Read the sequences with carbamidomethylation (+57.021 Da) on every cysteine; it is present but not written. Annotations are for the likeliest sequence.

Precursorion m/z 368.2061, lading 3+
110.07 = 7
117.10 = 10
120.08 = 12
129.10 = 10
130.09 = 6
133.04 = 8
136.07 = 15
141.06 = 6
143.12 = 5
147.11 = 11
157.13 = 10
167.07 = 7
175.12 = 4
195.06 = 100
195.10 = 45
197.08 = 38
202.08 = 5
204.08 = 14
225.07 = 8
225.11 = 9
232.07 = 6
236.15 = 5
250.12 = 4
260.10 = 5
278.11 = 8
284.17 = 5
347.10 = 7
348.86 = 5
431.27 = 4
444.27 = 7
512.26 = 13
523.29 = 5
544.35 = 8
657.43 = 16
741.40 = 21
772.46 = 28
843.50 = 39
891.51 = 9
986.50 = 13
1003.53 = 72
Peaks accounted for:
147.11 y1
431.27 y4
544.35 y5
657.43 y6
772.46 y7
843.50 y8
1003.53 y9
260.10 b2
129.10 y1-18
130.09 y1-17
986.50 y9-17
347.10 internal CAD
133.04 imm(C(cam))
Candidates:
1. VCADLIRGAK: 99%
Elemental formula: C46H83N15O14S | Precursor error: +0.0 ppm | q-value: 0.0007 | Protein match: Small ribosomal subunit protein uS10 (RPS20, P60866) | Organism: Homo sapiens | Precursor neutral mass: 1101.596 Da | Residues the ladder does not order: R7-A9

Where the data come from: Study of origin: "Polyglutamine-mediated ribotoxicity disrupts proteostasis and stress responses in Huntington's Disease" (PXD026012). The study covers Homo sapiens and Mus musculus. Proteins were subjected to digestion with trypsin. Fragment peaks have been charge-reduced to 1+ wherever their charge could be determined.